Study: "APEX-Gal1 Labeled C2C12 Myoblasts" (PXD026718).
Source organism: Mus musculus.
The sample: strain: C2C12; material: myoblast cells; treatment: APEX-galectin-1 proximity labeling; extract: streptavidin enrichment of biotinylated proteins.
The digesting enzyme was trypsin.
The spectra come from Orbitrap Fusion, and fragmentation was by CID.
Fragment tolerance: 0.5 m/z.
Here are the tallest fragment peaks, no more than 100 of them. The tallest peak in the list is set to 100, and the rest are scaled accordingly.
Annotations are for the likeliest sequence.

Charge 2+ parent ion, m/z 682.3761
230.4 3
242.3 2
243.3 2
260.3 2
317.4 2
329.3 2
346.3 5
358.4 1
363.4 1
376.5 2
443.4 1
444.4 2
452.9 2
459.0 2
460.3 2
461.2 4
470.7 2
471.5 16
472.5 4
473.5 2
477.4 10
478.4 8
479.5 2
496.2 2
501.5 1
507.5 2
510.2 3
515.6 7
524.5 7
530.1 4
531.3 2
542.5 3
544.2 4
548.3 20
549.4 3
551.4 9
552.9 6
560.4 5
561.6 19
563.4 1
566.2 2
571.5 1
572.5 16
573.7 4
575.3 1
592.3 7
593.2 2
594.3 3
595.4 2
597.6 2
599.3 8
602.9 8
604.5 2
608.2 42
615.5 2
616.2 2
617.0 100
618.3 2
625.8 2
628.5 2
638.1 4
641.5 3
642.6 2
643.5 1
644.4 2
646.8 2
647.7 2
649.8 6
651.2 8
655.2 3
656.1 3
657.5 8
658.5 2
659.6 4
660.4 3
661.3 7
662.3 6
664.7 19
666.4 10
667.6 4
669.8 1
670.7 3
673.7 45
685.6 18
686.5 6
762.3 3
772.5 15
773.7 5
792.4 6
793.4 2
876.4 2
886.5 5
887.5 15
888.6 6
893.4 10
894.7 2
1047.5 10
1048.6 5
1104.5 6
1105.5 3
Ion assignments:
y4-NH3	460.3
b2	471.5
b2 isotope	472.5
y4	477.4
b3	572.5
y5	592.3
y5 isotope	593.2
b9 2+	617.0
a4	657.5
y6-H2O	661.3
precursor-H2O 2+	673.7
b4	685.6
b4 isotope	686.5
b5	772.5
b5 isotope	773.7
y7	792.4
y7 isotope	793.4
b6	887.5
b6 isotope	888.6
y8	893.4
b7	1047.5
b7 isotope	1048.6
b8	1104.5
b8 isotope	1105.5
Call: K[TMT6plex]ITISDC[Carbamidomethyl]GQL (fairly high, 95%)
Modified residues: a TMT 6/10/11-plex tag on K1 and carbamidomethylation on C7 | Elemental formula: C55[13C]4H103N14[15N]O19S | Theoretical neutral mass: 1362.7380 Da | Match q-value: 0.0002 | Species: Mus musculus